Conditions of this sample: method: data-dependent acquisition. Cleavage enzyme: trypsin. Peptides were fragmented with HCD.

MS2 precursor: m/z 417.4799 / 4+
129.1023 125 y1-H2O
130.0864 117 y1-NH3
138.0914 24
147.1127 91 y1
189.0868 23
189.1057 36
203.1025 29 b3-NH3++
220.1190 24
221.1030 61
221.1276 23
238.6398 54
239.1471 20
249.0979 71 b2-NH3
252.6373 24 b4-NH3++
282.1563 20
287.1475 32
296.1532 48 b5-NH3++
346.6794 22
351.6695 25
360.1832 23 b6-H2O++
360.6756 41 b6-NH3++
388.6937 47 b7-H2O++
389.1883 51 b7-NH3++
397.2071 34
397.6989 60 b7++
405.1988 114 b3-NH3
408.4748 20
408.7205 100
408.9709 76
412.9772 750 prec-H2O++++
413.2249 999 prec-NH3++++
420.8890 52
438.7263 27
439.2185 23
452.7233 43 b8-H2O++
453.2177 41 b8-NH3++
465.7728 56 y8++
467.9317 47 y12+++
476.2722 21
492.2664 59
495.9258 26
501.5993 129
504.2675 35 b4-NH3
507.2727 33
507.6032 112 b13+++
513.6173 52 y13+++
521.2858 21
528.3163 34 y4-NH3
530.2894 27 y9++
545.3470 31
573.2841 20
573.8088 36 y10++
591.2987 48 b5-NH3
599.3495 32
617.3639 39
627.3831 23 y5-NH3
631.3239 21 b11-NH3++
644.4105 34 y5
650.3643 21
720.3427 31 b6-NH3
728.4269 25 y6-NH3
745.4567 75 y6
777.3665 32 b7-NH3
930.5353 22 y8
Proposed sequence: QHRVSEGQTVRLEK (prob. 99%)
Mods: none
Explained intensity: 75%
Bond coverage: 9 of 13
Neutral mass: 1665.890 Da
Order not shown by the fragments: R3-V4, V10-E13